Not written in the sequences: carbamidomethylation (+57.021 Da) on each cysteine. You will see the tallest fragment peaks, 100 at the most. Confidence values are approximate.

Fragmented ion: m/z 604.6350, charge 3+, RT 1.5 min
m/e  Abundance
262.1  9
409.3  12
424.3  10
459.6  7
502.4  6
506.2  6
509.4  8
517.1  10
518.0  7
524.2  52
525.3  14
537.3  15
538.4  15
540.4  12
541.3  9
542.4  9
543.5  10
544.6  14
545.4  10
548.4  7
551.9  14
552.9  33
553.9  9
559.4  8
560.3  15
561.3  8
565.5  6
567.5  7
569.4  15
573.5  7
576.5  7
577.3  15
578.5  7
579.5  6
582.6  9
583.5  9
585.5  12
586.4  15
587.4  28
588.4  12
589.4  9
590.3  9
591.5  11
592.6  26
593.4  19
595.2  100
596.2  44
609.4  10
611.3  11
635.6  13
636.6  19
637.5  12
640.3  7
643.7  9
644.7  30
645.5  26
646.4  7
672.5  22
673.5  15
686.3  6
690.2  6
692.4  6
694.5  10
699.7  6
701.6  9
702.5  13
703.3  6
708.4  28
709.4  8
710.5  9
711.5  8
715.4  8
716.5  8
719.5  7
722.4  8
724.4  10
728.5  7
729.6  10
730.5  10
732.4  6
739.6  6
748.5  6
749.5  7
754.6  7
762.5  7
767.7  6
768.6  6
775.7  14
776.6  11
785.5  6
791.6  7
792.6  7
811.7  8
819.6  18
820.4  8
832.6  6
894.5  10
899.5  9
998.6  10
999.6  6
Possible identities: {"DIKPFM[+15.9949]VADALADFSR": "99%"}
Monoisotopic mass: 1810.8924 Da
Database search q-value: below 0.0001
Order taken from the database: D1-K3, P4-M6, D9-A10
Explained peaks: [(262.1, "y2"), (409.3, "y3"), (424.3, "b7^2+"), (506.2, "y4-H2O"), (524.2, "y4"), (525.3, "y4 13C"), (552.9, "b10^2+"), (595.2, "y5"), (596.2, "y5 13C"), (609.4, "b11^2+"), (644.7, "b12^2+"), (702.5, "b13^2+"), (708.4, "y6"), (709.4, "y6 13C"), (728.5, "y13^2+"), (748.5, "b6"), (819.6, "b15^2+"), (894.5, "y8")]

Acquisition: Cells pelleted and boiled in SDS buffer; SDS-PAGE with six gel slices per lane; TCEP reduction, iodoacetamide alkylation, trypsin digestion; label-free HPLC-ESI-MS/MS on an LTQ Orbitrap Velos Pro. Proteolysis was carried out with trypsin. Spectra from LTQ Orbitrap Velos. Low-resolution MS/MS; allow 0.5 m/z on fragment masses.